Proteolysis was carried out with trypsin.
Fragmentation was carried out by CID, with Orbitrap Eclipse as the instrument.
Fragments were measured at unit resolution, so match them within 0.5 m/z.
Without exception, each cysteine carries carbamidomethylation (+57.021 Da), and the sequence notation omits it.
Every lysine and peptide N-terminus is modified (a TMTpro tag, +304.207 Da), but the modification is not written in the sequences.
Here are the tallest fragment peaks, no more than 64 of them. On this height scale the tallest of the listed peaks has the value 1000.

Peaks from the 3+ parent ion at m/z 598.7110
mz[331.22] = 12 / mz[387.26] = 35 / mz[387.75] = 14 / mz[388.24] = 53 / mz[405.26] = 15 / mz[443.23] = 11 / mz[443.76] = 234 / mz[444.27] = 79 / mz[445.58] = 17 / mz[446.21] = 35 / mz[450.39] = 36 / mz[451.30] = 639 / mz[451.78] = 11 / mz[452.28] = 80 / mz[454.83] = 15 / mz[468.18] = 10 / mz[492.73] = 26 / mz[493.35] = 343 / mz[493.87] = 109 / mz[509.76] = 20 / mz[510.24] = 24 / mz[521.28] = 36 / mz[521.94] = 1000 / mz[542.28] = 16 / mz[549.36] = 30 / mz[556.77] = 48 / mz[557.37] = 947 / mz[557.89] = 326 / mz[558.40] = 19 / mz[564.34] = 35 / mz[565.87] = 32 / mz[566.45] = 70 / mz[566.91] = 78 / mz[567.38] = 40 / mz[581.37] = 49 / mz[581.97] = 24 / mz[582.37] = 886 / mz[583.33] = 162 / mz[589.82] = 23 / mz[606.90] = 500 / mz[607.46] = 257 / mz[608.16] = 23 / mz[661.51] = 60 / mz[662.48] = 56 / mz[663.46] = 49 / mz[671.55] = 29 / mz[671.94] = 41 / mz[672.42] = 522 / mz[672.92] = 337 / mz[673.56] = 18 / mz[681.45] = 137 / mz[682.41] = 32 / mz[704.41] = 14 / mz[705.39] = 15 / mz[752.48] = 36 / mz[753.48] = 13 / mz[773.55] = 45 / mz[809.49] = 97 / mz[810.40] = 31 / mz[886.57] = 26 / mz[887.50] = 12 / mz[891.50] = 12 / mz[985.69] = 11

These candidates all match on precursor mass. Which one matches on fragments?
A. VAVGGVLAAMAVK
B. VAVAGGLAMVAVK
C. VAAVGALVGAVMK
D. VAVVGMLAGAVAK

C
Matches (b and y ions) = 3 for A, 1 for B, 10 for C and 3 for D.

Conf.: 99%
Peak annotations: y1 at 451.30; y2 at 582.37; y3 at 681.45; y4 at 752.48; y5 at 809.49; b6 at 773.55; b6++ at 387.26; b7 at 886.57; b7++ at 443.76; b8++ at 493.35; b9++ at 521.94; b10++ at 557.37; b11++ at 606.90; b12++ at 672.42; y2-H2O at 564.34; y2 isotope at 583.33; y3 isotope at 682.41; y4 isotope at 753.48; y5 isotope at 810.40; b7 isotope at 887.50